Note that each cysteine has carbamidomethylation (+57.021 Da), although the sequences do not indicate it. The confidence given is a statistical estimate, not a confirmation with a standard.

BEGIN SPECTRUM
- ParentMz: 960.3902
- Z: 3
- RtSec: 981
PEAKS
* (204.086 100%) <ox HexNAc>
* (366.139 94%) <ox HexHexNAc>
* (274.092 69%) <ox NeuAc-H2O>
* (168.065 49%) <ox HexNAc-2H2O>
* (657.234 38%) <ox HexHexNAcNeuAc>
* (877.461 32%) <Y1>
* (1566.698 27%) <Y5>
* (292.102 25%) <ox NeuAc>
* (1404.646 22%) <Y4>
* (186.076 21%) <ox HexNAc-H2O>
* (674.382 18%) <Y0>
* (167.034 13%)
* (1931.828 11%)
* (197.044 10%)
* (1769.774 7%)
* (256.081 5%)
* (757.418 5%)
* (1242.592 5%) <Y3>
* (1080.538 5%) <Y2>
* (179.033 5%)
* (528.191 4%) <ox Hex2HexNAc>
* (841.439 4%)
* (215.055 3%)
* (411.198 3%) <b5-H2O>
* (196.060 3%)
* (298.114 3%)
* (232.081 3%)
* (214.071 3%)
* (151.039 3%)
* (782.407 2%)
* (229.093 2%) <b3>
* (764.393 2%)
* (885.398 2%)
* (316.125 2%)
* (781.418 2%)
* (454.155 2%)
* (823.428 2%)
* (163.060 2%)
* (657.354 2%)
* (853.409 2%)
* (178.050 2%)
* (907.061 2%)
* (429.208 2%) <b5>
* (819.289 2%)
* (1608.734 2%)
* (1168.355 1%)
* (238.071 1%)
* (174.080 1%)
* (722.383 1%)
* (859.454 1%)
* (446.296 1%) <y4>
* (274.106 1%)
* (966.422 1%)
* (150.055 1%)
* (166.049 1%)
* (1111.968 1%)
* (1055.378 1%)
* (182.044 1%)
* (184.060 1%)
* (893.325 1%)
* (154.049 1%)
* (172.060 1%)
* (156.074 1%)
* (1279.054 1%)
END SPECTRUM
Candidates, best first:
* GGN[Glycan:HexNAc4Hex5NeuAc2]LSVK [fairly high]
Molecular formula: C112H187N15O71
Share of listed intensity explained: 80%
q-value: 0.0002
Neutral mass: 2878.149 Da
Order taken from the database: G1-N3, L4-S5, V6-K7

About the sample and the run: Protein cleavage by trypsin. Fragmented by HCD.